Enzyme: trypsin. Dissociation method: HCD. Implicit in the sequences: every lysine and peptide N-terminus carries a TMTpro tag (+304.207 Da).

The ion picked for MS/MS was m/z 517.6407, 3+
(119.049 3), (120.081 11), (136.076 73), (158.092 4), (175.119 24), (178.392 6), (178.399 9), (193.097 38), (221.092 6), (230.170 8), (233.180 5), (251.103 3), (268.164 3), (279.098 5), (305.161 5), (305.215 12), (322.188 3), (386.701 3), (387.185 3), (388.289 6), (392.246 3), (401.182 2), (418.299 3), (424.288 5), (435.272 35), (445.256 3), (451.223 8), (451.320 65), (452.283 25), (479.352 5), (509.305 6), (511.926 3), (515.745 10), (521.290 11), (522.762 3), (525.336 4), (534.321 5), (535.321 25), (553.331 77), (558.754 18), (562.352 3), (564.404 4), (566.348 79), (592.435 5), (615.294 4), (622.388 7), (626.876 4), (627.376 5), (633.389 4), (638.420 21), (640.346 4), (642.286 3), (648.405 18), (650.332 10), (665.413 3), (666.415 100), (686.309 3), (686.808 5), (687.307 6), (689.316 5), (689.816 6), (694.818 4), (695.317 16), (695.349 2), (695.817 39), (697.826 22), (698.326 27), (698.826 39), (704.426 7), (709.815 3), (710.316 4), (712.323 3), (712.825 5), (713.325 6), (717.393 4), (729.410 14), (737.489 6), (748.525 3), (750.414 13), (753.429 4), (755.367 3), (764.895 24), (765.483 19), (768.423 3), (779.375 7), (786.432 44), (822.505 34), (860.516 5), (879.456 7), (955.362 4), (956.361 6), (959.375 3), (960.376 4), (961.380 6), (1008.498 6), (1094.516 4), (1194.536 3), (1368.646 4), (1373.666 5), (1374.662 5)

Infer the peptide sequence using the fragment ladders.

The precursor is at m/z 517.6407, its charge is 3+, and its neutral mass is 1549.900 Da.

The y-ion series, read from the C-terminus, with a start of 19.018 (water plus a proton):
y1 451.320: +432.302 = K(+304.21)
y2 566.348: +115.028 = D
y3 729.410: +163.062 = Y
y4 786.432: +57.022 = G
Last y ion to whole peptide (MH+): 764.48 = a gap, not read here

With a proton (1.007) as the starting point, the b ladder from the N-terminus reads:
b1 452.283: +451.276 = F with the terminal +304.21
b2 553.331: +101.048 = T
b3 666.415: +113.084 = L/I
b4 765.483: +99.068 = V
b5 822.505: +57.022 = G
Gap between the last b ion and the whole peptide (MH+, less water): 710.39 = a gap, not read here

matched_peptide = FTLVGYDK; calculated_mass = 1549.900 Da. The mass differences alone cannot distinguish L from I.

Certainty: 0.99
Marked peaks:
120.081: Imm-F
136.076: Imm-Y
193.097: internal-GY-CO
221.092: internal-GY
251.103: internal-YD-CO
279.098: internal-YD
305.215: cleaved tag
424.288: a_1
451.320: y_1
452.283: b_1
525.336: a_2
535.321: b_2-H2O
553.331: b_2
566.348: y_2
638.420: a_3
648.405: b_3-H2O
666.415: b_3
729.410: y_3
737.489: a_4
765.483: b_4
768.423: y_4-H2O
786.432: y_4
822.505: b_5